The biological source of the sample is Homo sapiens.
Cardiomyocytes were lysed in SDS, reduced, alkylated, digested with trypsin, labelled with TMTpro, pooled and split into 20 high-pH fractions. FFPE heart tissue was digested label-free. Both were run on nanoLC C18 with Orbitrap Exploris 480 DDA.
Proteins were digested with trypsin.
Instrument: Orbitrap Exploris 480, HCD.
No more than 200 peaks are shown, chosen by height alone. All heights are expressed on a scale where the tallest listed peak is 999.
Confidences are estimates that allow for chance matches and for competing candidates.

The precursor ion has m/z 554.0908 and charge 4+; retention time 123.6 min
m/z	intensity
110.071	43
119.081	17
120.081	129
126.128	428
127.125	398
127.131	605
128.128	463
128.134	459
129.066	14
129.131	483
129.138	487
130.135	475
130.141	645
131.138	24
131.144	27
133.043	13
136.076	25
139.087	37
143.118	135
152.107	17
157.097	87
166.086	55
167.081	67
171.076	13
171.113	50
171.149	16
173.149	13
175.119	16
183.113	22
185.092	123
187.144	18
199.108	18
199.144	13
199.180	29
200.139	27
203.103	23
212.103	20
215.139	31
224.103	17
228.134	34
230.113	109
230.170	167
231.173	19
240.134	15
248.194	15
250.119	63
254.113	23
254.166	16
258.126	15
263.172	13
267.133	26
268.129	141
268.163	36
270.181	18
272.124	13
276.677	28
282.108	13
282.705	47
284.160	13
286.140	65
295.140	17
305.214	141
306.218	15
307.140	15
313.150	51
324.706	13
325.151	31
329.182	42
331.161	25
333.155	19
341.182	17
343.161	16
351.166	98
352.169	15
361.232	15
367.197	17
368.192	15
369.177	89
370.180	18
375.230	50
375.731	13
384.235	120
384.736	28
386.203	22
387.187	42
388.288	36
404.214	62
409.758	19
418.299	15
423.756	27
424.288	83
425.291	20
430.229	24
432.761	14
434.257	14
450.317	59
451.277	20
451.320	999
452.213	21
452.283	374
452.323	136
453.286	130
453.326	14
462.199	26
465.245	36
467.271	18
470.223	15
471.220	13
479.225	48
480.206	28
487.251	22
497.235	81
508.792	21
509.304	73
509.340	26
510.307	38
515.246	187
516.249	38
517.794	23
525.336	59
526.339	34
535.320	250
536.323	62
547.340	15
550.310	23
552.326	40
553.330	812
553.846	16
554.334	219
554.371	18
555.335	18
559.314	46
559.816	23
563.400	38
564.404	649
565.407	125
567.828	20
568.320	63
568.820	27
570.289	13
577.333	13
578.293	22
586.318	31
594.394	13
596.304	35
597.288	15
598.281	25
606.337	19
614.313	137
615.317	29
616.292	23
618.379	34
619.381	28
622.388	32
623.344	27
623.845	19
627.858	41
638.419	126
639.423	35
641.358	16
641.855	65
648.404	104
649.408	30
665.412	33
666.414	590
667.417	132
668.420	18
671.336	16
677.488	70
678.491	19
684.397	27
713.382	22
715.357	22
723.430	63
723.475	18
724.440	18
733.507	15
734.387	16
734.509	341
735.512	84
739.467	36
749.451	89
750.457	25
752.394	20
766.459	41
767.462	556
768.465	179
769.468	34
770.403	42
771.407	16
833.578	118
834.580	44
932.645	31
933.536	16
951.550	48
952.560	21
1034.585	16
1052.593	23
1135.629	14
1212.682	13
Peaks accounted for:
- 451.320: y1 +K[TMTpro]
- 564.404: y2 +L
- 282.705: y2^2
- 677.488: y3 +I
- 734.509: y4 +G
- 833.578: y5 +V
- 932.645: y6 +V
- 452.283: b1 +[TMTpro]-F
- 666.414: b3 +TI
- 767.462: b4 +T
- 951.550: b6 +PS
- 1052.593: b7 +T
- 535.320: b2-18
- 648.404: b3-18
- 749.451: b4-18
- 933.536: b6-18
- 1034.585: b7-18
- 1135.629: b8-18
- 424.288: a1
- 525.336: a2
- 638.419: a3
- 739.467: a4
- 143.118: int. GI-28
- 157.097: int. VG
- 167.081: int. PS-18
- 171.113: int. GI
- 171.149: int. VV-28
- 185.092: int. PS
- 187.144: int. TI-28
- 199.108: int. TP
- 199.144: int. VV
- 200.139: int. QV-28
- 203.103: int. TT
- 212.103: int. TQ-18
- 215.139: int. TI
- 228.134: int. QV
- 230.113: int. TQ
- 268.129: int. TPS-18
- 270.181: int. VGI
- 286.140: int. TPS
- 313.150: int. TTQ-18
- 329.182: int. TQV
- 331.161: int. TTQ
- 387.187: int. TPST
- 430.229: int. TTQV
- 515.246: int. PSTTQ
- 614.313: int. PSTTQV
- 120.081: F immonium
- 305.214: tag ion
- 126.128: reporter ion
- 127.125: reporter ion
- 127.131: reporter ion
- 128.128: reporter ion
- 128.134: reporter ion
- 129.131: reporter ion
- 129.138: reporter ion
- 130.135: reporter ion
- 130.141: reporter ion
- 131.138: reporter ion
- 131.144: reporter ion
- 306.218: tag ion isotope
- 425.291: a1 isotope
- 452.323: y1 isotope
- 453.286: b1 isotope
- 453.326: y1 2nd isotope
- 516.249: int. PSTTQ isotope
- 526.339: a2 isotope
- 536.323: b2-18 isotope
- 565.407: y2 isotope
- 615.317: int. PSTTQV isotope
- 639.423: a3 isotope
- 649.408: b3-18 isotope
- 667.417: b3 isotope
- 668.420: b3 2nd isotope
- 678.491: y3 isotope
- 735.512: y4 isotope
- 750.457: b4-18 isotope
- 768.465: b4 isotope
- 769.468: b4 2nd isotope
- 834.580: y5 isotope
- 952.560: b6 isotope
Sequence: [TMTpro]-FTITPSTTQVVGILK[TMTpro]
Conf.: 99%
Modifications: a TMTpro tag on the N-terminus and a TMTpro tag on K15
Elemental formula: C90[13C]14H175N19[15N]4O28
Intensity explained: 73%
Bond coverage: 11 of 14
Organism: Homo sapiens
Order not shown by the fragments: T2-I3, P5-S6, T8-Q9